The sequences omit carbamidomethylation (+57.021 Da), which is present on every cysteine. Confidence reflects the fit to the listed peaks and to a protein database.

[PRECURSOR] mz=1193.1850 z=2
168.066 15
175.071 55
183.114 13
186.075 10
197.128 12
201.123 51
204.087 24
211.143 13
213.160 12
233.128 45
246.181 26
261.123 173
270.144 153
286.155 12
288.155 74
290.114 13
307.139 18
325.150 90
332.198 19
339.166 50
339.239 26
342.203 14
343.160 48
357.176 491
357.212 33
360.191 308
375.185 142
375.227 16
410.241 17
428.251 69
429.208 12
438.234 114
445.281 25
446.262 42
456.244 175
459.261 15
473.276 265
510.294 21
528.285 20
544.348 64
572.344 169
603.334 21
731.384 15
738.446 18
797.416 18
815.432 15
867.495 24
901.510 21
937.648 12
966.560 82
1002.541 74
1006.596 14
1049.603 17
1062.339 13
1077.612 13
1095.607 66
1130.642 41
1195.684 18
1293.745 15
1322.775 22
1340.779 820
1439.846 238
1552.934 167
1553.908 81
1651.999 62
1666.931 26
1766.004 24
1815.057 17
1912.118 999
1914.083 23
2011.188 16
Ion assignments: 246.181 y2 +VK | 375.227 y3 +E | 603.334 y5 +EV | 731.384 y6 +Q | 901.510 y8 +GL | 1002.541 y9 +T | 1130.642 y10 +K | 1340.779 y12 +PL | 1439.846 y13 +V | 1552.934 y14 +I | 1651.999 y15 +V | 1815.057 y16 +Y | 1912.118 y17 +P | 2011.188 y18 +V | 1049.603 y19^2+ +S | 175.071 b2 +SS | 288.155 b3 +L | 375.185 b4 +S | 357.212 y3-18 | 1322.775 y12-18 | 270.144 b3-18 | 357.176 b4-18 | 456.244 b5-18 | 815.432 b8-18 | 1766.004 b17-17 | 183.114 internal SL-18 | 197.128 internal VP | 201.123 internal SL | 211.143 internal PL | 213.160 internal VI | 233.128 internal PY-28 | 261.123 internal PY | 339.239 internal PLK | 360.191 internal VPY | 459.261 internal VPYV | 473.276 internal PYVI | 572.344 internal PYVIV
Top candidate: SSLSVPYVIVPLKTGLQEVEVK
Match probability: 99%
PTMs: none; Explained intensity: 81%; Cleavages seen: 16 of 21; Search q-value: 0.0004; From protein: Complement C3 (C3, P01024); Residues: 892-913; Residues the ladder does not order: P11-L12, G15-L16, E18-V19, V21-K22

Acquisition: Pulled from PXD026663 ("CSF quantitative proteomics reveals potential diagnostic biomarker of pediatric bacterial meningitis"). Origin (species): Homo sapiens. Sample details: material: cerebrospinal fluid. The proteins had been digested by trypsin. Spectrometer: Q Exactive. Multiply charged fragments may be listed at their singly charged m/z, since the data were charge-deconvoluted.